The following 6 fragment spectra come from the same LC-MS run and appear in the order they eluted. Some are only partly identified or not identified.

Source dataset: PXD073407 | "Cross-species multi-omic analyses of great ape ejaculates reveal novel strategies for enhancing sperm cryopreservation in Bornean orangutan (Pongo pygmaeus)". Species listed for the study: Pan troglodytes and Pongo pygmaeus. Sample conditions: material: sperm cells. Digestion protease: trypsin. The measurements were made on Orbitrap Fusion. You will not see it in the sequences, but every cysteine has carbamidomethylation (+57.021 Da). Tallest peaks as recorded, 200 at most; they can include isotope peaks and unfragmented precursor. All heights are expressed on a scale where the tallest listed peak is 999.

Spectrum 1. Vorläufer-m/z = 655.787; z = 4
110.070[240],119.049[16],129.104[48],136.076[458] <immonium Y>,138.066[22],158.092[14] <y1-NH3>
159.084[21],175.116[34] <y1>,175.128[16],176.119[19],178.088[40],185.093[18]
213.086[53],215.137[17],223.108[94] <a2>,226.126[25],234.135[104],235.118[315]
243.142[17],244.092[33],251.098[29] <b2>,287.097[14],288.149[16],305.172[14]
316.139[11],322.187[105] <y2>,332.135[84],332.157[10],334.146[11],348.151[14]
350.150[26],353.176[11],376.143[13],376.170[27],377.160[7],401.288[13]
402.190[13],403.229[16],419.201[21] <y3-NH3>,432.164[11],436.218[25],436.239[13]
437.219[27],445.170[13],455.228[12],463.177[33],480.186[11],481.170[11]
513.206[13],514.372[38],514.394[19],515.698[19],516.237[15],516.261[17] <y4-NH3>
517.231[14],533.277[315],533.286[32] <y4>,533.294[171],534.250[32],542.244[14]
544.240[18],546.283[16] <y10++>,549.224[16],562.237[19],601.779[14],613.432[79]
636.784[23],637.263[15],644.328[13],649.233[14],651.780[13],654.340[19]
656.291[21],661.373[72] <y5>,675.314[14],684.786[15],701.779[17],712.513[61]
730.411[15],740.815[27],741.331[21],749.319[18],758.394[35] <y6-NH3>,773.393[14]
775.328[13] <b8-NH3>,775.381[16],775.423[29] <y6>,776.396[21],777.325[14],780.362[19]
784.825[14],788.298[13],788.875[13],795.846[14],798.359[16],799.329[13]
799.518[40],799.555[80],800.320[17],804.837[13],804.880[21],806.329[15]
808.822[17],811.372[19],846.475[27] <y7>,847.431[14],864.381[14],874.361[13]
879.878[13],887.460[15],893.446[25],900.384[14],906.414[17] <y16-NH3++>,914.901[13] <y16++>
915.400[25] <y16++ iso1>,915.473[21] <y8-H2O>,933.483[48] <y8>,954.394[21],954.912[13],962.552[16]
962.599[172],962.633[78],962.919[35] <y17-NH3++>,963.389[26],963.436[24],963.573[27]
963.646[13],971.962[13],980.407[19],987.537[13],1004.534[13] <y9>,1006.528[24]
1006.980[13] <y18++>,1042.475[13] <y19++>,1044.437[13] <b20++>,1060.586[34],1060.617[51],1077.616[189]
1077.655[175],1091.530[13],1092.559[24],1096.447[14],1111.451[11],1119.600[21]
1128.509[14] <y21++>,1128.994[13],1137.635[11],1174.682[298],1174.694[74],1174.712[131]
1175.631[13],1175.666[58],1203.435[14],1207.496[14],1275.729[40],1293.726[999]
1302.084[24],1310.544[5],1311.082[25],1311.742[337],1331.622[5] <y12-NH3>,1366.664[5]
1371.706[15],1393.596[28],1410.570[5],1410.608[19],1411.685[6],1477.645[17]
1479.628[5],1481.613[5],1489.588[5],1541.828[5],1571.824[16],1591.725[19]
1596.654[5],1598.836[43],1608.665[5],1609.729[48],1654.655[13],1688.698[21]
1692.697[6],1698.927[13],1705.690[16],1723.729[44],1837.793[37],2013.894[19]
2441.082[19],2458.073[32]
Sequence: YSNDGAALAELEEQSASANKPNFR with a calcium ion in place of two protons (+37.947 Da) (unlocalised)
Confidence: 0.40
Alternatives: something else - 0.60

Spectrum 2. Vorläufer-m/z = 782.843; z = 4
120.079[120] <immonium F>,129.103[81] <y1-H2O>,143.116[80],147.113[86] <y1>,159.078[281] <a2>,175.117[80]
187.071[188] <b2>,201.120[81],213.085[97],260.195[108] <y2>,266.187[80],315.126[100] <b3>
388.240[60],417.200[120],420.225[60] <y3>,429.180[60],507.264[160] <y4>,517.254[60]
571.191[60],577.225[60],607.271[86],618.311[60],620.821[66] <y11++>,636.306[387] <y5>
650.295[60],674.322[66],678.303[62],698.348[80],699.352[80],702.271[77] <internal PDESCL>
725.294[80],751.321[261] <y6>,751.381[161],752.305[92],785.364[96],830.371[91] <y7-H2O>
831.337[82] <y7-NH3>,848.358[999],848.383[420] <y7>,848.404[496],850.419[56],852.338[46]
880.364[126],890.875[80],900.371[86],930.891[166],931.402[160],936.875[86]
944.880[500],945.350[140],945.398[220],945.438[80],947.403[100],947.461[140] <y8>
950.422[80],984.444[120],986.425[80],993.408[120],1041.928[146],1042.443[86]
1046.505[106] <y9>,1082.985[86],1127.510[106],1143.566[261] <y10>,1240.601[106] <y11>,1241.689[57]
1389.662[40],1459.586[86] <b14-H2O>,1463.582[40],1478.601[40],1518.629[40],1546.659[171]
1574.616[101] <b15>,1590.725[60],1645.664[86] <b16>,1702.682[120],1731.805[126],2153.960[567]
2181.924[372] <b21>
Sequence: DAQSFVEAAGTTNFPANEPPVVPDESCLK, carrying a calcium ion in place of two protons (+37.947 Da) at an undetermined site
Confidence: 0.90

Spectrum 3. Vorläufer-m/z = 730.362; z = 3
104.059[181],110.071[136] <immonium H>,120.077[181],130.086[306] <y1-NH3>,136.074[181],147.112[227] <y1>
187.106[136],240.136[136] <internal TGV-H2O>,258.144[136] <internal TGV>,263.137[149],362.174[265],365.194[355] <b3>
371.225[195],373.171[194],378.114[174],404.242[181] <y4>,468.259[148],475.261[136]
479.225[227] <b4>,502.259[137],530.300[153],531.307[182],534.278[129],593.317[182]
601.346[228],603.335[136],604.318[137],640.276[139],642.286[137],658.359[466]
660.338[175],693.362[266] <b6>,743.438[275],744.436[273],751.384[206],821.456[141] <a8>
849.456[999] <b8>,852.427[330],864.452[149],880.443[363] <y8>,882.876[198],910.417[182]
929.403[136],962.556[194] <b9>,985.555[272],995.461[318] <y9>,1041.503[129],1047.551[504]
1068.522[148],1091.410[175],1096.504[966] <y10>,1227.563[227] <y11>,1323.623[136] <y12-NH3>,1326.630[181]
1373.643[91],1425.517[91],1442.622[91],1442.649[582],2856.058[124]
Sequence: NLHNITGVLMTDS[Formyl]DFVSAVK
Confidence: 0.20
Alternatives: NLHNITGVLMTDSDFVS[Formyl]AVK - 0.15; something else - 0.65
Too few site-determining ions to place the modification firmly.

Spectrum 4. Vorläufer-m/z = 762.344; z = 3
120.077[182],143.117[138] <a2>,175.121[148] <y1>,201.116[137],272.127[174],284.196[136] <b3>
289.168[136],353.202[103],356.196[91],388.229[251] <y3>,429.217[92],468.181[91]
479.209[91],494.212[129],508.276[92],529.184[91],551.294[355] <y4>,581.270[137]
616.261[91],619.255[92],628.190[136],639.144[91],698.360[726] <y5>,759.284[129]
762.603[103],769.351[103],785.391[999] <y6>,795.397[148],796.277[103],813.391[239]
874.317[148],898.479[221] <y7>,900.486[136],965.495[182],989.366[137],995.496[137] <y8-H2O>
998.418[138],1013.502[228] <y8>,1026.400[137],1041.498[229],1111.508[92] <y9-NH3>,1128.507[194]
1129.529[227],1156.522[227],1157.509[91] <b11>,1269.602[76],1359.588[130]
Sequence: AVIS[Formyl]PDGECSIDDLSFYVNR
Confidence: 0.10
Alternatives: AVISPDGECSIDDLS[Formyl]FYVNR - 0.10; AVISPDGECS[Formyl]IDDLSFYVNR - 0.05; something else - 0.75
Too few site-determining ions to place the modification firmly.

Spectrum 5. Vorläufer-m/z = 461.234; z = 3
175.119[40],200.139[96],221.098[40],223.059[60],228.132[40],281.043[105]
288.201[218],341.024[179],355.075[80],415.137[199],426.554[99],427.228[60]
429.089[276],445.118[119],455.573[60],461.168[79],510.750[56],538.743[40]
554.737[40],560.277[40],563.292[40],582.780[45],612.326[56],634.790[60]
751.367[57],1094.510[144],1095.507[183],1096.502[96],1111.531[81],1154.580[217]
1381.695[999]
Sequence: none found

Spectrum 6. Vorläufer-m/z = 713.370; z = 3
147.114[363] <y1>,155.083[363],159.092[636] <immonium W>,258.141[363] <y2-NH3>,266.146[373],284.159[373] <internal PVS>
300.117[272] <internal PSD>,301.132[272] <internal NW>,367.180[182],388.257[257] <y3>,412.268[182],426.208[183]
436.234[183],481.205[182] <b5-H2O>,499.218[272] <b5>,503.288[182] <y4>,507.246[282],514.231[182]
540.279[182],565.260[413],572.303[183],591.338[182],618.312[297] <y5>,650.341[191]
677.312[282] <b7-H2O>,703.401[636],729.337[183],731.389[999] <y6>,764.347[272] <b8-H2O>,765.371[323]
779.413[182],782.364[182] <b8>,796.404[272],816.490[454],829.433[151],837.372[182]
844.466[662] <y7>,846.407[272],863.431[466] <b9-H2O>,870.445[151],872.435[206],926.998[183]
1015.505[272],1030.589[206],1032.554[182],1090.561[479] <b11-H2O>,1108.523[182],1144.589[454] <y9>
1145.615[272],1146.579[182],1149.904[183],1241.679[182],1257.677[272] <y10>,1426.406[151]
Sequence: QAPSDPVSVLNWLLS[Formyl]DLQK
Confidence: 0.90